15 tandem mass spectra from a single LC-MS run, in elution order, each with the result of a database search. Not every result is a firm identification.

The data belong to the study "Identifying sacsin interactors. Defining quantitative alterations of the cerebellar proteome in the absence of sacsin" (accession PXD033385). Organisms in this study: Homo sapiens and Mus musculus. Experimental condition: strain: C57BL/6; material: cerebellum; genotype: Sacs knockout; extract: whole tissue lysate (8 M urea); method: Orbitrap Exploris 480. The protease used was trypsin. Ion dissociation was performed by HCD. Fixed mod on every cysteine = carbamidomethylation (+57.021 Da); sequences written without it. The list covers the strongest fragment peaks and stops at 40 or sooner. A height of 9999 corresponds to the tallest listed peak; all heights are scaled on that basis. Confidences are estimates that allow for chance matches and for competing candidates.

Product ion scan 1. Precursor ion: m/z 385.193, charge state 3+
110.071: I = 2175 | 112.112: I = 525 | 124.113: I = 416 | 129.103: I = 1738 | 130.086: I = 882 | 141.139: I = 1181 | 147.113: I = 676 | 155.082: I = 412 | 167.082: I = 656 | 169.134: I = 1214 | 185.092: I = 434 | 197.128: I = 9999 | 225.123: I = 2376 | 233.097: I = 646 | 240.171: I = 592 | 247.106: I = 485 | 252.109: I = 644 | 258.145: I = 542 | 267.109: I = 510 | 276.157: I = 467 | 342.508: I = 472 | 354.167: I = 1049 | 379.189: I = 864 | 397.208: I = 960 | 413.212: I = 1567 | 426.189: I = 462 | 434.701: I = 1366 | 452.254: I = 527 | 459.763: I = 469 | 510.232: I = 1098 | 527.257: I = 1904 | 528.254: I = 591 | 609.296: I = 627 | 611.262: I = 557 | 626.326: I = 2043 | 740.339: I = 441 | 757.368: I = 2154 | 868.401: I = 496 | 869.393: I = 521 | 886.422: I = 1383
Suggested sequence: AT[-18.0106]LEMVNHEK - 45% or ATLE[-18.0106]MVNHEK - 40%
The doubt is over which residue is modified.
Fragment matches under the best match:
int(T[-18.0106]L): 197.128
Imm-H: 110.071
y6: 757.368
y5: 626.326
y4: 527.257
y1-H2O: 129.103
y3: 413.212
y7: 886.422
y7-H2O^2+: 434.701
int(T[-18.0106]L-CO): 169.134
b5-H2O: 510.232
b4: 397.208
y1-NH3: 130.086
y6^2+: 379.189
y1: 147.113
int(NH): 252.109
b6-H2O: 609.296
a3: 240.171
b5: 528.254
y2-H2O: 258.145
y7-NH3: 869.393
int(HE): 267.109
y7-H2O: 868.401
y2: 276.157
y6-NH3: 740.339
b2: 155.082

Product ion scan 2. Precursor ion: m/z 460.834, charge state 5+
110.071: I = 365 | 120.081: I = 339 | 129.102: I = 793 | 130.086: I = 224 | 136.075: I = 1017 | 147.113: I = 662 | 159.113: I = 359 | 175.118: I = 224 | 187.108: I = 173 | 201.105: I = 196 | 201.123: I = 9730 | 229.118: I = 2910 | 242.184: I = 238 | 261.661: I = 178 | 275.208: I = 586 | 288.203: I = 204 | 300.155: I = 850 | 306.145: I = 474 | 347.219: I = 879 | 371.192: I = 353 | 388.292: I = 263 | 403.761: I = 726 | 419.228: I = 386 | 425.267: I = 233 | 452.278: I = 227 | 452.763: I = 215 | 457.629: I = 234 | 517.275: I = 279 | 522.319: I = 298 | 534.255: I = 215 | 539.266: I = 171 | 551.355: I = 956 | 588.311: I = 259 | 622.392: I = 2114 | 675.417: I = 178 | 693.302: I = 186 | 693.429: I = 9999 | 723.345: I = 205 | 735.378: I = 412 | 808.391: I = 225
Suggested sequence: VESMERQSRLHDALMELQK - 20% or [+43.0058]-SRHEEHERPPFVAYPHLR - 10% or something unlisted - 70%
The fragments do not clearly separate these candidates.
Fragment matches under the best match:
a2: 201.123
b2: 229.118
int(DAL): 300.155
y1-H2O: 129.102
y1: 147.113
Imm-H: 110.071
int(ELQ): 371.192
y1-NH3: 130.086
y9-NH3^2+: 534.255

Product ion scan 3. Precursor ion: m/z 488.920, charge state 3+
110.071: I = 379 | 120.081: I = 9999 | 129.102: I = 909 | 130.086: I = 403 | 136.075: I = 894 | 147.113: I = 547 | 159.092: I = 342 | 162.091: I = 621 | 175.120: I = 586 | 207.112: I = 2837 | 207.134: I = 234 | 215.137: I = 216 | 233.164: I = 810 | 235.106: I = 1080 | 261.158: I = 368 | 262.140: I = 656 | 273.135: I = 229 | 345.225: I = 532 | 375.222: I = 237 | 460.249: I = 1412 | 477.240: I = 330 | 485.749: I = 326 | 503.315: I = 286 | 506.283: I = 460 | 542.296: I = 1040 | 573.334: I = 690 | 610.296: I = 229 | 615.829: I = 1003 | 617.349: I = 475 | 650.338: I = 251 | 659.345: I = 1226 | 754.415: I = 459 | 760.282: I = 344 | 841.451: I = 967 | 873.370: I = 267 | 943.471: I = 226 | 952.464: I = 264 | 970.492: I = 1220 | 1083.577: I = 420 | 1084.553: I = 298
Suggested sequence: FSFLESHNKLDK - 99%
Formula: C67H101N17O20 | Share of listed intensity explained: 76% | Bond coverage: 10 of 11 | Residues the ladder does not order: H7-N8
Fragment matches:
Imm-F: 120.081
a2: 207.112
y11^2+: 659.345
y8: 970.492
b2: 235.106
y9^2+: 542.296
y10^2+: 615.829
y7: 841.451
y1-H2O: 129.102
int(FL-CO): 233.164
y2: 262.140
y1: 147.113
y6: 754.415
y9: 1083.577
y1-NH3: 130.086
Imm-H: 110.071
int(FL): 261.158
y8-NH3^2+: 477.240
y8^2+: 485.749
y4: 503.315
y11-H2O^2+: 650.338
y3: 375.222

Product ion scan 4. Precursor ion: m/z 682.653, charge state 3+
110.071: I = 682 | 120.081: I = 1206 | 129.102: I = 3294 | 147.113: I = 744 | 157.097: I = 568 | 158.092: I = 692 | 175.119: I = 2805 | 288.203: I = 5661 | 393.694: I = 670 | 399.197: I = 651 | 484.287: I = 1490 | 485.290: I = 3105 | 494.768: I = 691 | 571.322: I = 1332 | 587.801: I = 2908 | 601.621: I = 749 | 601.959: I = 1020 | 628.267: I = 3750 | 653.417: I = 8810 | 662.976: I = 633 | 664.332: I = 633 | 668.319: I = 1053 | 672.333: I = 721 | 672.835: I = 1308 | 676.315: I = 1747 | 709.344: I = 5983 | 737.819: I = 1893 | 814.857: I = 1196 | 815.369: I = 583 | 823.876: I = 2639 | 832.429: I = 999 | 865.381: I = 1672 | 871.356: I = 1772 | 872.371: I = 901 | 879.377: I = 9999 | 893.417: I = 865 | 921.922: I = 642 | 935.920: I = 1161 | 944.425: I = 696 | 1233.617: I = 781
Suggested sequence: [+43.0058]-AERGGDGGEGERFNPGELR - 80% or something unlisted - 20%
Fragment matches:
y13^2+: 709.344
y2: 288.203
y10^2+: 587.801
y1: 175.119
y16^2+: 823.876
b17-NH3^2+: 871.356
y5: 571.322
Imm-F: 120.081
y17^3+ 13C: 601.959
y7: 832.429
y17-NH3^2+: 893.417
y17^3+: 601.621
y1-NH3: 158.092
y8^2+: 494.768

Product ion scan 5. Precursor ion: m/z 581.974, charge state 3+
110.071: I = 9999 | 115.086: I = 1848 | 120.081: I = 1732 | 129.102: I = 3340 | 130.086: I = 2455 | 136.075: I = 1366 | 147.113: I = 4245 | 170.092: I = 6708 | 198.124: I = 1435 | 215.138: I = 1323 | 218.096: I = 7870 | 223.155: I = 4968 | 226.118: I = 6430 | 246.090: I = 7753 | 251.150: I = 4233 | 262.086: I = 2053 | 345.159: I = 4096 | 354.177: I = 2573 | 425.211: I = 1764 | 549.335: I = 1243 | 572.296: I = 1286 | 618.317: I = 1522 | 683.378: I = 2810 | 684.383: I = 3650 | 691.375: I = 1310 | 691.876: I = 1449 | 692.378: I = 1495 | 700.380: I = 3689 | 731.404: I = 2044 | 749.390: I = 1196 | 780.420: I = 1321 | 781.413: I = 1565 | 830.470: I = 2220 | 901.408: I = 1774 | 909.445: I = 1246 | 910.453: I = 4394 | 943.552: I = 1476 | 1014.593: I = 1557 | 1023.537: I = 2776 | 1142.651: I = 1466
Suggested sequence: NM[+15.9949]VP[+15.9949]QQALVIREGEK - 65% or something unlisted - 35%
Fragment matches:
y1: 147.113
y1-H2O: 129.102
y12-H2O^2+: 683.378
y1-NH3: 130.086
y7: 830.470
b2: 262.086
y6: 731.404
y9: 1014.593
y5: 618.317
y12^2+: 692.378
y8: 943.552
y10: 1142.651

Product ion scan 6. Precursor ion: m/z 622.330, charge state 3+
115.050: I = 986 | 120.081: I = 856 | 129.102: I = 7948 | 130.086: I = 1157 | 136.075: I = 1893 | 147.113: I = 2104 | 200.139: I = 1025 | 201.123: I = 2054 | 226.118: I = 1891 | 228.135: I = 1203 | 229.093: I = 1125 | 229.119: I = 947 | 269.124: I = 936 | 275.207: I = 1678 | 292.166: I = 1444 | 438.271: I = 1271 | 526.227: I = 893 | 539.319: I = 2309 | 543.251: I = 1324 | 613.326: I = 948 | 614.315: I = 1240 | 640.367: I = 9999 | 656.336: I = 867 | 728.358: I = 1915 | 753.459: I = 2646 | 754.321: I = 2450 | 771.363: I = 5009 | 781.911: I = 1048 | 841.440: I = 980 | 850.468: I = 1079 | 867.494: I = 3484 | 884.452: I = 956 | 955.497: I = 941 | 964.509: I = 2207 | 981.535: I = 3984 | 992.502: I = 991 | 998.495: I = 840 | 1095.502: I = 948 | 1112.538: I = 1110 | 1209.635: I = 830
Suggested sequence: [+43.0058]-NKQELDINNITTYKK - 85% or something unlisted - 15%
Formula: C80H133N23O28 | Share of listed intensity explained: 78% | Bond coverage: 11 of 14 | From protein: Calbindin (Calb1, P12658) | Position in protein: 222-236 | Residues the ladder does not order: N1-E4
Fragment matches:
y5: 640.367
y1-H2O: 129.102
b6: 771.363
y8: 981.535
y7: 867.494
y4: 539.319
y8-NH3: 964.509
y1: 147.113
int(LD-CO): 201.123
Imm-Y: 136.075
y2: 275.207
int(YK): 292.166
b4: 543.251
y3: 438.271
int(IN): 228.135
y1-NH3: 130.086
int(NN): 229.093
b9: 1112.538
y7-NH3: 850.468
y13-NH3^2+: 781.911
int(IN-CO): 200.139
b7: 884.452
b9-NH3: 1095.502
int(LD): 229.119
b2-NH3: 269.124
b4-NH3: 526.227
b5: 656.336
b8: 998.495

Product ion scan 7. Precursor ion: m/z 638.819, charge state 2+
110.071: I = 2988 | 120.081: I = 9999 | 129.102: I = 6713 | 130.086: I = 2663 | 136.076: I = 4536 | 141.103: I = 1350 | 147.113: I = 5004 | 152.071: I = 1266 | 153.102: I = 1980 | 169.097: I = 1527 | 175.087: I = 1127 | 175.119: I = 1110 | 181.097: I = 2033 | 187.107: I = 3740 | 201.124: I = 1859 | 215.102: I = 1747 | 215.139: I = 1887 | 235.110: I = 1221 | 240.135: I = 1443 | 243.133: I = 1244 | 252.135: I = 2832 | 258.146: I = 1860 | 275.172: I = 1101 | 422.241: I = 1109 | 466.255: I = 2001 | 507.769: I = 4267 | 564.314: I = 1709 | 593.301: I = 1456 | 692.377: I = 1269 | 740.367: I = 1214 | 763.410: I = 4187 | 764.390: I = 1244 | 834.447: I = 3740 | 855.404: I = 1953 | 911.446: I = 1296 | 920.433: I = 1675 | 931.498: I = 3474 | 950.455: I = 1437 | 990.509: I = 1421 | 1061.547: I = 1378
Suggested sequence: DFT[-18.0106]PAAQAAFQK - 80% or D[-18.0106]FTPAAQAAFQK - 5%
The doubt is over which residue is modified.
Fragment matches under the best match:
Imm-F: 120.081
y1-H2O: 129.102
y1: 147.113
y10^2+: 507.769
y7: 763.410
y8: 834.447
y9: 931.498
int(T[-18.0106]PA): 252.135
y1-NH3: 130.086
int(T[-18.0106]P): 181.097
y9^2+: 466.255
int(T[-18.0106]P-CO): 153.102
b9: 855.404
y2-NH3: 258.146
y5: 564.314
int(PA): 169.097
int(PAA): 240.135
int(PA-CO): 141.103
y6: 692.377
a2: 235.110
y3: 422.241
y2: 275.172

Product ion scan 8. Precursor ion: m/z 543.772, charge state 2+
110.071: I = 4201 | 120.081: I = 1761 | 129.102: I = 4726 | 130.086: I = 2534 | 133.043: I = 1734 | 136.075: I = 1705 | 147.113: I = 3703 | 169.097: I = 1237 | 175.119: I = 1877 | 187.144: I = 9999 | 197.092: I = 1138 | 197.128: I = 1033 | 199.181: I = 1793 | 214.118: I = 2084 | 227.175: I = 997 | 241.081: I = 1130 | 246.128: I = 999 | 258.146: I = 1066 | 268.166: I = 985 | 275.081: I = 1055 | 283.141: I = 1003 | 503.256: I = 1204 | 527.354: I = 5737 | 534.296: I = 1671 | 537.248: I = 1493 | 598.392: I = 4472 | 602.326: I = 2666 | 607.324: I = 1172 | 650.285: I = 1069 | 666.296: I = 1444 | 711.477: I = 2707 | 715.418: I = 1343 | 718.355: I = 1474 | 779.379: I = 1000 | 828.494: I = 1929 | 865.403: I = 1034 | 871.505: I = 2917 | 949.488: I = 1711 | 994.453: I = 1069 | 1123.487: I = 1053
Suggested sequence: HGLLESSSEK - 99%
Formula: C45H75N13O18 | Share of listed intensity explained: 26% | Bond coverage: 5 of 9 | From protein: Transforming acidic coiled-coil-containing protein 1 (Tacc1, Q6Y685) | Position in protein: 540-549 | Residues the ladder does not order: G2-L3, S6-E9
Fragment matches:
y1-H2O: 129.102
Imm-H: 110.071
y1: 147.113
y1-NH3: 130.086
y9: 949.488
y5: 537.248
y6: 666.296
y2-H2O: 258.146
y7: 779.379

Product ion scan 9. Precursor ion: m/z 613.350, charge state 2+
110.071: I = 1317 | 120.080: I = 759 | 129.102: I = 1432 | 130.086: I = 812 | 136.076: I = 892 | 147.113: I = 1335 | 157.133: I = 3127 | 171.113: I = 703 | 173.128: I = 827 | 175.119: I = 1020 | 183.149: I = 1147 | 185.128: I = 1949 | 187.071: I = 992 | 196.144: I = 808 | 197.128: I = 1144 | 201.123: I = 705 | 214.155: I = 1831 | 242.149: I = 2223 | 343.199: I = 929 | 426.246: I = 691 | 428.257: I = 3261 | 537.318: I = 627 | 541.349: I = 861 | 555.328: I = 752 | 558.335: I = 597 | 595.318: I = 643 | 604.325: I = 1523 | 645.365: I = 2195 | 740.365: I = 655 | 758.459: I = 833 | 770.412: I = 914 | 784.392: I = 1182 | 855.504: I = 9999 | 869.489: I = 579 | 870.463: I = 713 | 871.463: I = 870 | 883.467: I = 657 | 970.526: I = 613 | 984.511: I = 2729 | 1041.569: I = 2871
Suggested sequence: ALGEPLSAAQLR - 90%
Formula: C53H92N16O17 | Share of listed intensity explained: 58% | Bond coverage: 6 of 11 | Residues the ladder does not order: A1-L2, P5-L6, A8-L11
Fragment matches:
y8: 855.504
y8^2+: 428.257
a2: 157.133
y10: 1041.569
b3: 242.149
y6: 645.365
b2: 185.128
a3: 214.155
y1: 175.119
int(GE): 187.071
int(LSAA): 343.199
int(LS-CO): 173.128
int(LS): 201.123
int(LG): 171.113
y5: 558.335

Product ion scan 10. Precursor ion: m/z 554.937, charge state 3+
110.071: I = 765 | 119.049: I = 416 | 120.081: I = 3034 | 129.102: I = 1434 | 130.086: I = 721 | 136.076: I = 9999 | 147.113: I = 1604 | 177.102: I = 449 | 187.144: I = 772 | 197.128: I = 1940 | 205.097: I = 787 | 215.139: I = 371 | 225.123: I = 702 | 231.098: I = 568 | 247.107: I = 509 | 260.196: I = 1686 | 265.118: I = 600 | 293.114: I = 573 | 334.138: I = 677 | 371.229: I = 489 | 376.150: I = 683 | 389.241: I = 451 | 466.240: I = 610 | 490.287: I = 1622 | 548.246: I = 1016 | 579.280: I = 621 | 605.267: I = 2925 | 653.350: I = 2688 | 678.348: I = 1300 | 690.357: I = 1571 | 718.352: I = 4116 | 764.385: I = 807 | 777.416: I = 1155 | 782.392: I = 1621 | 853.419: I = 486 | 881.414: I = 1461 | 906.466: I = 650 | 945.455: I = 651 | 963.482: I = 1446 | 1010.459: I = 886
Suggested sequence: ELGE[-18.0106]HGLYEYTELK - 40% or E[-18.0106]LGEHGLYEYTELK - 40% or something unlisted - 20%
The doubt is over which residue is modified.
Fragment matches under the best match:
Imm-Y: 136.076
b7: 718.352
b6: 605.267
y5: 653.350
y2: 260.196
y4: 490.287
y6: 782.392
y1: 147.113
a7: 690.357
b8: 881.414
y1-H2O: 129.102
b5: 548.246
b9: 1010.459
y6-H2O: 764.385
Imm-H: 110.071
y1-NH3: 130.086
b2-H2O: 225.123
y7: 945.455
int(YT): 265.118
int(YE): 293.114
int(TE): 231.098
int(YT-H2O): 247.107
y3-H2O: 371.229
a8: 853.419
y3: 389.241
a2: 215.139

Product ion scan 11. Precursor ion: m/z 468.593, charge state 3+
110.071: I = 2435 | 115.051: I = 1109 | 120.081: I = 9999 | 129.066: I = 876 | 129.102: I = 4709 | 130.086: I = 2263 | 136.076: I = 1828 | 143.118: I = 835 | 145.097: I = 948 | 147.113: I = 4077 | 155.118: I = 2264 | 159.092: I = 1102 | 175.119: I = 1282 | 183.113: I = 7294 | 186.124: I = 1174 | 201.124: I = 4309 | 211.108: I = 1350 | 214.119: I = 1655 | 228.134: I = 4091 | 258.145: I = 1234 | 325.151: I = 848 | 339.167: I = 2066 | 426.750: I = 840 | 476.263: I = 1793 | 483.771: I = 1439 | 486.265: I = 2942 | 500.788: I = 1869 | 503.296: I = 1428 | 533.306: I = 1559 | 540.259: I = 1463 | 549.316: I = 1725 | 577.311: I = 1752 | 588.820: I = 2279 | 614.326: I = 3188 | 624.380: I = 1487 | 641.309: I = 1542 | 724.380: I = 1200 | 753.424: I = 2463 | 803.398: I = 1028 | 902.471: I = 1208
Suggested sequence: D[-18.0106]LQVNVEHLVQK - 90%
Formula: C62H102N18O19 | Share of listed intensity explained: 40% | Bond coverage: 7 of 11 | From protein: ATP-dependent 6-phosphofructokinase, muscle type (Pfkm, P47857) | Position in protein: 604-615 | Residues the ladder does not order: D1-L2, H8-Q11
Fragment matches:
a2: 183.113
y1-H2O: 129.102
y1: 147.113
y6: 753.424
Imm-H: 110.071
y10-NH3^2+: 588.820
y1-NH3: 130.086
b3: 339.167
y9^2+: 533.306
y5: 624.380
y8^2+: 483.771
b2: 211.108
y2-NH3: 258.145
y7^2+: 426.750

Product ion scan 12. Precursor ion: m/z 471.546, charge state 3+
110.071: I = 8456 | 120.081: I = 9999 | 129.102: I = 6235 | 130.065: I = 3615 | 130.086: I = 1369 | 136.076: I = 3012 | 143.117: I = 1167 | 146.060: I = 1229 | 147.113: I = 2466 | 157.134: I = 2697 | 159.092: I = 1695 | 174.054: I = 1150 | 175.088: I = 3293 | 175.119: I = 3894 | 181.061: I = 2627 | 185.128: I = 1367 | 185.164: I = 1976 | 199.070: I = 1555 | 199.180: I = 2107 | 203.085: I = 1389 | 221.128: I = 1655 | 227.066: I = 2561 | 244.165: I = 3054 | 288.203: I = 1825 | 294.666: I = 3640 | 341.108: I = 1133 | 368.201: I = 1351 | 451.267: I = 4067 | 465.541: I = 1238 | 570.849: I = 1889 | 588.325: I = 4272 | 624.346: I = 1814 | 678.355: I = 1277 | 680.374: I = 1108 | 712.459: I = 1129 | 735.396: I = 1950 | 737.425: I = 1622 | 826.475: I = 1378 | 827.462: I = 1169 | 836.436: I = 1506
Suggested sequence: QDDW[+31.9898]TFHYLR - 90%
Formula: C64H85N17O20 | Share of listed intensity explained: 50% | Bond coverage: 6 of 9 | From protein: NADH dehydrogenase [ubiquinone] 1 alpha subcomplex subunit 10, mitochondrial (Ndufa10, Q99LC3) | Position in protein: 286-295 | Residues the ladder does not order: Q1-W4
Fragment matches:
Imm-F: 120.081
Imm-H: 110.071
y4: 588.325
y3: 451.267
y1: 175.119
y4^2+: 294.666
Imm-Y: 136.076
b2-NH3: 227.066
y5: 735.396
y2: 288.203
Imm-W: 159.092
y6: 836.436
y5^2+: 368.201
precursor-H2O^3+: 465.541
b3-H2O: 341.108

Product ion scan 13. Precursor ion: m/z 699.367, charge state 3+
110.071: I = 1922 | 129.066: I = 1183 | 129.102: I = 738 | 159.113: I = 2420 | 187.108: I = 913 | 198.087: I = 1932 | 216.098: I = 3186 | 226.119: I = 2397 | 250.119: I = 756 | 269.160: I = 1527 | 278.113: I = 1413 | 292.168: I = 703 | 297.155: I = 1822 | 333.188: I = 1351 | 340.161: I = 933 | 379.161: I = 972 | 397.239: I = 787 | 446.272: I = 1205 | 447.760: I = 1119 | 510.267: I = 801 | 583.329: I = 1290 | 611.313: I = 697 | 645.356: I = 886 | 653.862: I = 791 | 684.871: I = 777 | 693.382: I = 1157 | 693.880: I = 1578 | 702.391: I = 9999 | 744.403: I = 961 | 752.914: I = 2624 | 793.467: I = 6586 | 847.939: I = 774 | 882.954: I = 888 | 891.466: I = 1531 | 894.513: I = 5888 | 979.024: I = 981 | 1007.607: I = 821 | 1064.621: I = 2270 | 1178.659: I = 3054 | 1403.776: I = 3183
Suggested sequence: unassigned

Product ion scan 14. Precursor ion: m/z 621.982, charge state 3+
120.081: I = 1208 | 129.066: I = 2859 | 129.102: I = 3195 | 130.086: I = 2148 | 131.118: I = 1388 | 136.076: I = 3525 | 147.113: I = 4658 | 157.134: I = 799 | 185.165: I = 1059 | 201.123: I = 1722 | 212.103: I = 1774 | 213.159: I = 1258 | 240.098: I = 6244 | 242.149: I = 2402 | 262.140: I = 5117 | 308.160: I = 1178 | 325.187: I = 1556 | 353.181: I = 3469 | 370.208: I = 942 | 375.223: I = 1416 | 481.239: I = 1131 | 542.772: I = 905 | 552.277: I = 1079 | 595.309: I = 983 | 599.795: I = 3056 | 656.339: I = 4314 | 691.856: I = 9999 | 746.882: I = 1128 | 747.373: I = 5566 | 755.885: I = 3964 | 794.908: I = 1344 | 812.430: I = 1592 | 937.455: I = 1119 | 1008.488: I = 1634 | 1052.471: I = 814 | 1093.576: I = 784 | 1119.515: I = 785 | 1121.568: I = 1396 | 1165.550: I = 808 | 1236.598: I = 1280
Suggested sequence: EQLQ[-17.0265]ALNDRFAGYIDK - 40% or something unlisted - 60%
Fragment matches:
y12^2+: 691.856
b2-H2O: 240.098
y13^2+: 747.373
y2: 262.140
y1: 147.113
y11^2+: 656.339
Imm-Y: 136.076
b3-H2O: 353.181
y1-H2O: 129.102
b10^2+: 599.795
int(AG): 129.066
int(QL): 242.149
y1-NH3: 130.086
y3: 375.223
y14-H2O^2+: 794.908
Imm-F: 120.081
y5: 595.309
y9^2+: 542.772

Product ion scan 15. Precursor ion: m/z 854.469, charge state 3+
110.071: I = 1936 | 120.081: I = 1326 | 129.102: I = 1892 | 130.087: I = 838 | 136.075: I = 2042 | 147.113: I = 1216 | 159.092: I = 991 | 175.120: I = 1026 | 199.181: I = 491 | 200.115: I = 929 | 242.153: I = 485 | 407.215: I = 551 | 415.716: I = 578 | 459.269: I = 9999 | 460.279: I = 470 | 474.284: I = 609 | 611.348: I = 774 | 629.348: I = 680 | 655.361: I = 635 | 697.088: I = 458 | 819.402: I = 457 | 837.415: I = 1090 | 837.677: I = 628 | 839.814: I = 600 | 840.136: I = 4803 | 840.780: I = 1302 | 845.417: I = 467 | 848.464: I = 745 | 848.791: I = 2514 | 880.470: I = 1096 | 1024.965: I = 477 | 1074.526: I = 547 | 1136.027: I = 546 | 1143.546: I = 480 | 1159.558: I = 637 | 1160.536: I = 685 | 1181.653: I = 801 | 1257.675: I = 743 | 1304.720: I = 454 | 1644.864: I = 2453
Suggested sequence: [+43.0058]-RPGTLSPQPLLTPQDPAALSFRR - 40% or something unlisted - 60%
Fragment matches:
y8^2+: 459.269
precursor-NH3^3+: 848.791
b15: 1644.864
Imm-F: 120.081
b8: 880.470
y1: 175.120
b1: 200.115
y22^2+: 1181.653
precursor-H2O^3+: 848.464
y11: 1257.675
y11^2+: 629.348
b6: 655.361
y3-H2O: 460.279
b12: 1304.720